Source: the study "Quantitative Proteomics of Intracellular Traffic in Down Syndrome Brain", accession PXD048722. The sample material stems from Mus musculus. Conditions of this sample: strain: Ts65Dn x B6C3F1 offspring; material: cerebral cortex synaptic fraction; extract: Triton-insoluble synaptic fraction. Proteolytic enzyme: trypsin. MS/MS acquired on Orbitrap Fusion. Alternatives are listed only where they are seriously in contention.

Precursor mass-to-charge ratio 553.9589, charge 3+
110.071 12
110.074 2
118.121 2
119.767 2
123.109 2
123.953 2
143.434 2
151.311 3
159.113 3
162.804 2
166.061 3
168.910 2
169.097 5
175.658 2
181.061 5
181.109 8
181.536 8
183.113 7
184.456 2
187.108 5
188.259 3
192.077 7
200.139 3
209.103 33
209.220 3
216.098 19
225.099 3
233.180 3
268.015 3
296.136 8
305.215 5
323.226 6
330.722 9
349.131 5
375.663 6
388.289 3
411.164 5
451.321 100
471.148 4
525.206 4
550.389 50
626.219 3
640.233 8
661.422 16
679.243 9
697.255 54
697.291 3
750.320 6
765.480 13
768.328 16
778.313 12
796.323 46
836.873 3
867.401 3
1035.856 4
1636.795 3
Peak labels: 451.321 -> y1; 550.389 -> y2; 765.480 -> y4; 209.103 -> b2; 296.136 -> b3; 411.164 -> b4; 525.206 -> b6; 640.233 -> b7; 697.255 -> b8; 349.131 -> b8++; 796.323 -> b9; 661.422 -> y3-NH3; 679.243 -> b8-H2O; 778.313 -> b9-H2O; 181.109 -> a2; 768.328 -> a9; 159.113 -> int(VS-CO); 169.097 -> int(VS-H2O); 187.108 -> int(VS); 216.098 -> int(SQ); 225.099 -> int(HS); 110.071 -> H immonium; 305.215 -> intact tag
Top hit: AHSDGGDGVVSQVK[+304.2071]
Confidence in the match: 0.99
Alternative assignments: none in contention
PTMs: a TMTpro tag on K14; Calculated monoisotopic mass: 1658.8549 Da; Mass error: +0.0 ppm; Bond coverage: 10 of 13; Taxon: Mus musculus; Neutral mass: 1658.855 Da